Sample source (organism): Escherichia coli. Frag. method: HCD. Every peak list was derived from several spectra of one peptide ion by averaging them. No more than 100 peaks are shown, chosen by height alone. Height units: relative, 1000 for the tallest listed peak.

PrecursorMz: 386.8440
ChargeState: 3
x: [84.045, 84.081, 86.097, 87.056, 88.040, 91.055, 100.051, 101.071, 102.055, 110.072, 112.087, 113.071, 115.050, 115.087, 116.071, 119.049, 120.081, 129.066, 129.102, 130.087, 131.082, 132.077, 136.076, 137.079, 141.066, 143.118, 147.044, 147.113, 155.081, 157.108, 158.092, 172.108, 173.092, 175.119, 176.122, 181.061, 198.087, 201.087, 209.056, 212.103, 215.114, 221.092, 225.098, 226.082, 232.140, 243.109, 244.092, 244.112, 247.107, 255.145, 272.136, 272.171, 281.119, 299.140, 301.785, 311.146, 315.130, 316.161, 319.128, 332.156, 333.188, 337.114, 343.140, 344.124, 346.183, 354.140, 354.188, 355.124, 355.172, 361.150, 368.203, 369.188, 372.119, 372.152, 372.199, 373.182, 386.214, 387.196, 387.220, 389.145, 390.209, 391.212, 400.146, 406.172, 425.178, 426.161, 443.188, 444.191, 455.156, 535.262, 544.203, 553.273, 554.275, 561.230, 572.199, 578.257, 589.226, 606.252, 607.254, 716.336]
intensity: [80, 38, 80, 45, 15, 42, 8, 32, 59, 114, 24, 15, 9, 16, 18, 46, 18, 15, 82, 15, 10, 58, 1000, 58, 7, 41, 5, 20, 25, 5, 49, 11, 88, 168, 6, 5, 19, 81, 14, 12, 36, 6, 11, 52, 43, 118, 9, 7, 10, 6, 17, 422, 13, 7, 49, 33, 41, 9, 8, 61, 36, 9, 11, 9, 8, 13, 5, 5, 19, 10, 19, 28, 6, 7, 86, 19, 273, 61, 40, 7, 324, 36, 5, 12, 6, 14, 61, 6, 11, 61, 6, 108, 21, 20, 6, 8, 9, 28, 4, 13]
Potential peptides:
* AENQYYGTGR (99%)
Chemical formula: C49H71N15O18
From protein: Small ribosomal subunit protein uS9 (rpsI, P0A7X3)
Protein positions: 2-11
Organism: Escherichia coli
Order not shown by the fragments: A1-E2
Annotated peaks:
136.076  immonium Y
390.209  y4
175.119  y1
243.109  int. NQ
553.273  y5
173.092  a2
372.199  y4-H2O
201.087  b2
84.045  immonium E-H2O
535.262  y5-H2O
443.188  b4
102.055  immonium E
137.079  immonium Y isotope
226.082  int. EN-H2O
158.092  y1-NH3
87.056  immonium N
232.140  y2
315.130  b3
391.212  y4 isotope
215.114  y2-NH3
333.188  y3
101.071  immonium Q
606.252  b5
112.087  immonium R-NH3
554.275  y5 isotope
373.182  y4-NH3
426.161  b4-NH3
354.140  int. ENQ-H2O
716.336  y6
406.172  int. NQY
316.161  y3-NH3
244.092  int. EN
589.226  b5-NH3
578.257  a5
372.152  int. ENQ
244.112  int. NQ isotope
176.122  y1 isotope
444.191  b4 isotope
425.178  b4-H2O
221.092  int. YG
157.108  y1-H2O
607.254  b5 isotope